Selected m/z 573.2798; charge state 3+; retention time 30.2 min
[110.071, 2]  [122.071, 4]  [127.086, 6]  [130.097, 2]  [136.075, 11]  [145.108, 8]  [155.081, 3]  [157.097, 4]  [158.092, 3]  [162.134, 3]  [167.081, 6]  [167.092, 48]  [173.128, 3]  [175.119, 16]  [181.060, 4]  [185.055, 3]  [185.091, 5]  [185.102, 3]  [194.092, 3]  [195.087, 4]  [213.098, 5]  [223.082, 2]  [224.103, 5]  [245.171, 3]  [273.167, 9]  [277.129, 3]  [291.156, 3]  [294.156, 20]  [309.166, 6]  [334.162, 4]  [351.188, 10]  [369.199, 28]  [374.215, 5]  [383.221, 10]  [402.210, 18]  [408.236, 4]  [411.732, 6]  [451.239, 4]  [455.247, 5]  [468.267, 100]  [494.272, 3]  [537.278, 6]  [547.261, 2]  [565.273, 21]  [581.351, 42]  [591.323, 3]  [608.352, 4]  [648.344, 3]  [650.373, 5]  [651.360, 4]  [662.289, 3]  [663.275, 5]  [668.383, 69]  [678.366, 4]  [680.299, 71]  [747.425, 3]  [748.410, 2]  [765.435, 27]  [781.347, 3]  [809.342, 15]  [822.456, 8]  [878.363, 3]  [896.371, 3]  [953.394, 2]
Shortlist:
#1 [iTRAQ4plex]-QEYDESGPSIVH[Carbamidomethyl]R (confidence 90%)
Modifications: an iTRAQ 4-plex tag on the N-terminus and carbamidomethylation on H12; Formula: C70[13C]3H112N21[15N]O26; Calculated mass: 1716.8189 Da; Precursor mass error: -0.8 ppm; Backbone bonds with an ion: 12 of 12; Neutral mass: 1716.818 Da
Marked peaks:
* 110.071 = immonium H
* 127.086 = internal GP-CO
* 136.075 = immonium Y
* 145.108 = whole tag
* 155.081 = internal GP
* 157.097 = internal PS-CO
* 158.092 = y1-NH3
* 167.081 = internal PS-H2O
* 175.119 = y1
* 185.091 = internal PS
* 185.102 = y2 2+
* 245.171 = a1
* 273.167 = b1
* 294.156 = internal VH[Carbamidomethyl]
* 351.188 = y2-H2O
* 369.199 = y2
* 374.215 = a2
* 383.221 = y6 2+
* 402.210 = b2
* 411.732 = y7 2+
* 451.239 = y3-NH3
* 455.247 = y8 2+
* 468.267 = y3
* 494.272 = internal SIVH[Carbamidomethyl]
* 537.278 = a3
* 547.261 = b3-H2O
* 565.273 = b3
* 581.351 = y4
* 591.323 = internal PSIVH[Carbamidomethyl]
* 650.373 = y5-H2O
* 651.360 = y5-NH3
* 662.289 = b4-H2O
* 663.275 = b4-NH3
* 668.383 = y5
* 680.299 = b4
* 747.425 = y6-H2O
* 748.410 = y6-NH3
* 765.435 = y6
* 781.347 = a5
* 809.342 = b5
* 822.456 = y7
* 878.363 = b6-H2O
* 896.371 = b6
* 953.394 = b7

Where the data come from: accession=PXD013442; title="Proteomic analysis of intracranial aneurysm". Species sampled: Homo sapiens. Sample details: material: brain vessel tissue; groups in itraq mix: control and three intracranial aneurysm subgroups (pooled). Cleaved with trypsin. Measured on LTQ Orbitrap (HCD).